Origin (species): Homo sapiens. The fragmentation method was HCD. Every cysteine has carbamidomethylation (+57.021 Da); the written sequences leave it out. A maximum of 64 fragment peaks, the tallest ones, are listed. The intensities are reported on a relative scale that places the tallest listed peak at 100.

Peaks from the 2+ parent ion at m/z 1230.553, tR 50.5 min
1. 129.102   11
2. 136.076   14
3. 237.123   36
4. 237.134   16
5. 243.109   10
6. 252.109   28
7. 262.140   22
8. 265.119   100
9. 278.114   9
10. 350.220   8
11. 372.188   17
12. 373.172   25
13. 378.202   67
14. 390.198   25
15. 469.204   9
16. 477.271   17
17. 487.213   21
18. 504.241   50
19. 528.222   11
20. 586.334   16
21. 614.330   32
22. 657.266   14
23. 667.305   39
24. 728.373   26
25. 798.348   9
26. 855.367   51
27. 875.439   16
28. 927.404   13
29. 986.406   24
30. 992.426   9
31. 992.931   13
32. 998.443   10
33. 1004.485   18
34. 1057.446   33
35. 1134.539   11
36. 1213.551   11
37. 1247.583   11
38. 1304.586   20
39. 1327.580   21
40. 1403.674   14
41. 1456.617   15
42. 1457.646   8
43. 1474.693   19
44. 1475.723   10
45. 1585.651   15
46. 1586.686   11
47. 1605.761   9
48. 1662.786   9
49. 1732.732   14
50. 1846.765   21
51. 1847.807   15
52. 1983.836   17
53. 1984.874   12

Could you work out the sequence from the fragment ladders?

The precursor m/z of 1230.553 at charge 2+ translates to a neutral mass of 2459.091 Da.

Here is the y series, read from the C-terminus and starting from water plus a proton (19.018):
y2 262.140: +243.122 = possibly D + K, or R + S
y3 390.198: +128.058 = Q
y4 504.241: +114.043 = N
y5 667.305: +163.064 = Y
y6 798.348: +131.043 = M
y7 855.367: +57.019 = G
y8 986.406: +131.039 = M
y9 1057.446: +71.040 = A
y? 1327.580: +270.134 = possibly N + R
y? 1456.617: +129.037 = E
y? 1585.651: +129.034 = E
y? 1732.732: +147.081 = F
y? 1846.765: +114.033 = N
y? 1983.836: +137.071 = H
Subtract the last y ion from the whole peptide (MH+): 476.26 = an unresolved gap

Stepping through the b ions from the N-terminus, beginning from a proton (1.007):
b2 265.119: +264.112 = possibly T + Y
b3 378.202: +113.083 = L/I
b4 477.271: +99.069 = V
b5 614.330: +137.059 = H
b6 728.373: +114.043 = N
b7 875.439: +147.066 = F
b8 1004.485: +129.046 = E
b? 1247.583: +243.098 = possibly D + Q, or E + N, or G + W
b? 1304.586: +57.003 = G
b? 1403.674: +99.088 = V
b? 1474.693: +71.019 = A

Given the precursor mass, the b ion at 1247.583 and the y ion at 1327.580 break bonds that are 114.06 apart: a gap consistent with N, or G + G

What the steps support is [264.112 Da]LVHNFEE[114.06 Da]GVAMGMYNQ[243.122 Da]; they leave the rest open. I and L are not distinguished.

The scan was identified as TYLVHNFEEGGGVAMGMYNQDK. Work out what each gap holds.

264.112 = TY (calculated 264.111)
114.06 = GG (calculated 114.043)
243.122 = DK (calculated 243.122)
Whole peptide: calculated 2459.089 Da, measured 2459.091.

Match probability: 0.99
Ion assignments: 265.119 [b2+]; 378.202 [b3+]; 855.367 [y7+]; 504.241 [y4+]; 667.305 [y5+]; 237.123 [a2+]; 1057.446 [y9+]; 614.330 [b5+]; 252.109 [int HN]; 728.373 [b6+]; 390.198 [y3+]; 373.172 [y3-NH3+]; 986.406 [y8+]; 262.140 [y2+]; 487.213 [y4-NH3+]; 1327.580 [y13+]; 1846.765 [y17+]; 1304.586 [b12+]; 1474.693 [b14+]; 1004.485 [b8+]; 1983.836 [y18+]; 372.188 [y3-H2O+]; 477.271 [b4+]; 237.134 [int VH]; 875.439 [b7+]; 586.334 [a5+]; 1456.617 [y14+]; 1585.651 [y15+]; 1732.732 [y16+]; 1403.674 [b13+]; 136.076 [imm Y]; 992.931 [y18++ 13C]; 528.222 [int HNFE]; 1247.583 [b11+]; 129.102 [y1-H2O+]; 243.109 [int NQ]; 278.114 [int YN]; 798.348 [y6+]; 992.426 [y18++]; 350.220 [int LVH]